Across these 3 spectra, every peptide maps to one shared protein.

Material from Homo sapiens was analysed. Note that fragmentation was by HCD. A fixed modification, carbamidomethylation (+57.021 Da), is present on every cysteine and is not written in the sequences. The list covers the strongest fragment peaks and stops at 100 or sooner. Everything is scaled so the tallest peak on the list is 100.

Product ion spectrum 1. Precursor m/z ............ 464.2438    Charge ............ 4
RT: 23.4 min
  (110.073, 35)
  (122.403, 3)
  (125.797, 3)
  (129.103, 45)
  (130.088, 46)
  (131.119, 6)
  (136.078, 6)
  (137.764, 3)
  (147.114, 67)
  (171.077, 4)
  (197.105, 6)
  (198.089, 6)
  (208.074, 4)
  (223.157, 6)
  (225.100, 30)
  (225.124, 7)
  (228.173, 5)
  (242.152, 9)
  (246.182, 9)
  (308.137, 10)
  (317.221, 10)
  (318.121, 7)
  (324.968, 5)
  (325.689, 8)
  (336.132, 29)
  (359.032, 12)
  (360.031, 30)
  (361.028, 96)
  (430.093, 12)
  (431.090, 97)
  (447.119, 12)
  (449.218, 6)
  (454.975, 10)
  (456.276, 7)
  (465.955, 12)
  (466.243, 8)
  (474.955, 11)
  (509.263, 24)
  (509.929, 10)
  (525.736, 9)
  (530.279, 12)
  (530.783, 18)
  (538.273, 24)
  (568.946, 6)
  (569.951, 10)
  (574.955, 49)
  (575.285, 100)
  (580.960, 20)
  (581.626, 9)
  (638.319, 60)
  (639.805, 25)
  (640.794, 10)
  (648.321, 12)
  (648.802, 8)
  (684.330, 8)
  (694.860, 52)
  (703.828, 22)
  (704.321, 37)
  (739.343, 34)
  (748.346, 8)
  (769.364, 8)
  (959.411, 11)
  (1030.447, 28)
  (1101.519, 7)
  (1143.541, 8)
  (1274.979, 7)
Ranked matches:
  IQSHISENRDEVEAVK, confident, 99%
Peak labels: 147.114 = y1 | 638.319 = y11++ | 694.860 = y12++ | 130.088 = y1-NH3 | 129.103 = y1-H2O | 110.073 = H immonium | 538.273 = y14+++ | 509.263 = y13+++ | 580.960 = y15+++ | 530.279 = y9++ | 317.221 = y3 | 569.951 = b15+++ | 242.152 = b2 | 246.182 = y2 | 466.243 = b4 | 769.364 = b13++ | 225.124 = b2-NH3 | 449.218 = b4-NH3 | 228.173 = y2-H2O

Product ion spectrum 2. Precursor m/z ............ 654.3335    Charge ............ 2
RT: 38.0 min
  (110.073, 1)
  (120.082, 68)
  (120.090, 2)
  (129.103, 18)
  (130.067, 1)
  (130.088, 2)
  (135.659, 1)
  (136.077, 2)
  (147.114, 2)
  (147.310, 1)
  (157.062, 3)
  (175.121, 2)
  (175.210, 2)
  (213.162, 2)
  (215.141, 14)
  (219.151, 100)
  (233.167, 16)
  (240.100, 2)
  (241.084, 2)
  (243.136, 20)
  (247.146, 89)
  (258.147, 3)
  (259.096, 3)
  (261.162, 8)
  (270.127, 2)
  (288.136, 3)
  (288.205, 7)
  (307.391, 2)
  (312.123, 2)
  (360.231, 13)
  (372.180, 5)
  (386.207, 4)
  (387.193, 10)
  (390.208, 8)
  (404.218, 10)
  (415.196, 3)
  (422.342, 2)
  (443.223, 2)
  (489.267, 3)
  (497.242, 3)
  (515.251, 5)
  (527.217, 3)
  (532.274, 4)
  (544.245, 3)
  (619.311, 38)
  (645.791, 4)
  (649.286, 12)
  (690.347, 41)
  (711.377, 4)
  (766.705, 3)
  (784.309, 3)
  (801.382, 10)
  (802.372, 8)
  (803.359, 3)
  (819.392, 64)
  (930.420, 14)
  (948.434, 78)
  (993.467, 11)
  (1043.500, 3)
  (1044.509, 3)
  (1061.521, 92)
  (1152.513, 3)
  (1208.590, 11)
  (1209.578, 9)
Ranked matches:
  VFLEEASQQEK, confident, 99%
Peak labels: 219.151 = a2 | 1061.521 = y9 | 247.146 = b2 | 948.434 = y8 | 120.082 = F immonium | 819.392 = y7 | 690.347 = y6 | 619.311 = y5 | 243.136 = internal LE | 129.103 = y1-H2O | 233.167 = internal FL-CO | 930.420 = y8-H2O | 215.141 = internal LE-CO | 360.231 = b3 | 1208.590 = y10 | 404.218 = y3 | 801.382 = y7-H2O | 387.193 = y3-NH3 | 390.208 = internal FLE | 261.162 = internal FL | 802.372 = y7-NH3 | 372.180 = internal LEE | 515.251 = y4-NH3 | 386.207 = y3-H2O | 532.274 = y4 | 259.096 = internal EE | 1044.509 = y9-H2O iso1 | 1043.500 = y9-H2O | 415.196 = internal ASQQ | 258.147 = y2-H2O | 130.088 = y1-NH3 | 147.114 = y1 | 241.084 = internal EE-H2O

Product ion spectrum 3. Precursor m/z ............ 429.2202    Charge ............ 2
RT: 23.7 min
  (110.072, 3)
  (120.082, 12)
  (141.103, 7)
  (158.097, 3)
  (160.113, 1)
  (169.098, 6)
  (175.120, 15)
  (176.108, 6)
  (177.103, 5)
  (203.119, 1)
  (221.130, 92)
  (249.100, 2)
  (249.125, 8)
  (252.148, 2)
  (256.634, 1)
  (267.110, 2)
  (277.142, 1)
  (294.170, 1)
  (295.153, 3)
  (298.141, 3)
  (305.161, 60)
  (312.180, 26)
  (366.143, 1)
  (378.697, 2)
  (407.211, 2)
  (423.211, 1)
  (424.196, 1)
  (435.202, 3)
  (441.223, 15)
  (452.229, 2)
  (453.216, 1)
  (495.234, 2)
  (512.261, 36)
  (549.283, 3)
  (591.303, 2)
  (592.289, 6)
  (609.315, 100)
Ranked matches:
  TFPAEHR, confident, 99%
Peak labels: 609.315 = y5 | 221.130 = a2 | 305.161 = y5++ | 512.261 = y4 | 312.180 = y2 | 175.120 = y1 | 441.223 = y3 | 120.082 = F immonium | 249.125 = b2 | 141.103 = internal PA-CO | 592.289 = y5-NH3 | 169.098 = internal PA | 110.072 = H immonium | 435.202 = internal PAEH | 295.153 = y2-NH3 | 298.141 = internal PAE | 495.234 = y4-NH3 | 378.697 = y6++ | 267.110 = internal EH | 591.303 = y5-H2O | 249.100 = internal EH-H2O | 424.196 = y3-NH3 | 294.170 = y2-H2O | 423.211 = y3-H2O | 256.634 = y4++

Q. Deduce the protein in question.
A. Guanine deaminase (GDA, Q9Y2T3).

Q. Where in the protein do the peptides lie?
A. VFLEEASQQEK (43-53), TFPAEHR (107-113), IQSHISENRDEVEAVK (237-252).

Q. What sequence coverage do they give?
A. Covered: 34 of 454 residues = 7%.